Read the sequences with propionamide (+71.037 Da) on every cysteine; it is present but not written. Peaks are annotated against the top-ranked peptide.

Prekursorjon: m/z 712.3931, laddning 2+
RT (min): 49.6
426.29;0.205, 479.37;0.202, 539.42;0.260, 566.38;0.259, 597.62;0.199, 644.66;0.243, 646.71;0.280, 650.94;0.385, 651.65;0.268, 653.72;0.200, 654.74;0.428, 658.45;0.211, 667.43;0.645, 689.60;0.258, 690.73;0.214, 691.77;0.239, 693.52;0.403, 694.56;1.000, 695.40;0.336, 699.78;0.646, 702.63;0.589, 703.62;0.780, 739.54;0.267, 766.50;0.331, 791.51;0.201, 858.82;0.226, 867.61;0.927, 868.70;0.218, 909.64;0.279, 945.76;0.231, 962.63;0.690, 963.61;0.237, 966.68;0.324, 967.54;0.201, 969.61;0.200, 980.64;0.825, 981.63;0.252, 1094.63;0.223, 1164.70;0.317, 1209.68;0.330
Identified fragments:
mz,ion
479.37,y5
566.38,y6 +S
667.43,y7 +T
766.50,y8 +V
867.61,y9 +T
980.64,y10 +L
658.45,b7
426.29,b5-18
539.42,b6-18
739.54,b8-18
703.62,p-18^2+
868.70,y9 isotope
981.63,y10 isotope
Match: TGATILTVTSGGFAK (firm)
Formula: C63H106N16O21; Theoretical neutral mass: 1422.7718 Da; Mass error: -0.1 ppm; Bond coverage: 6 of 14; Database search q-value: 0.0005; Measured neutral mass: 1422.772 Da

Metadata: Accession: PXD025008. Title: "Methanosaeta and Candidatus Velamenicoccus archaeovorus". Recorded for this sample: run type: fraction series; organism: Methanosaeta and Candidatus Velamenicoccus archaeovorus (enrichment culture); material: cells; medium: methanogenic medium with limonene as carbon source; extract: 10 000 S pellet (10kS cells); fraction: gel slice 10. Proteins were proteolysed with trypsin. The fragmentation method was CID, and the measurements were made on LTQ Orbitrap Velos. Fragment m/z values are accurate only to about 0.5.